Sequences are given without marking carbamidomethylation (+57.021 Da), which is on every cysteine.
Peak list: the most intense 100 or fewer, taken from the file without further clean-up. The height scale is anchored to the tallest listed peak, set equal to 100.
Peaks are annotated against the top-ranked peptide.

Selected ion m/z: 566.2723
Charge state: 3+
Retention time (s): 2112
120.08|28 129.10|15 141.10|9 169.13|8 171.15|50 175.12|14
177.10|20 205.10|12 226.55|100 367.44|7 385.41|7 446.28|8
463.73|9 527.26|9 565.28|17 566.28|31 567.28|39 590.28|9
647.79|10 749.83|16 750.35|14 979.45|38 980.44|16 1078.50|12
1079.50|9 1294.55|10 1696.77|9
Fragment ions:
- 175.12: y1 +R
- 979.45: y8
- 1078.50: y9 +V
- 590.28: y10^2 +T
- 1294.55: y11 +D
- 647.79: y11^2
- 749.83: y13^2 +GF
- 171.15: a2
- 177.10: int. GF-28
- 205.10: int. GF
- 120.08: imm F
- 1079.50: y9 iso1
Top hit: VVGFDTVDDESKTER, probability 0.90
Elemental formula: C71H113N19O29
Mass error: -0.1 ppm
Residues the ladder does not order: G3-F4, D8-E14

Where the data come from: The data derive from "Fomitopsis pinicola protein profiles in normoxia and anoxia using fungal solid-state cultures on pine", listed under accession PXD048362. Derived from Fomitopsis pinicola. The digesting enzyme was trypsin. MS used: Orbitrap Exploris 480.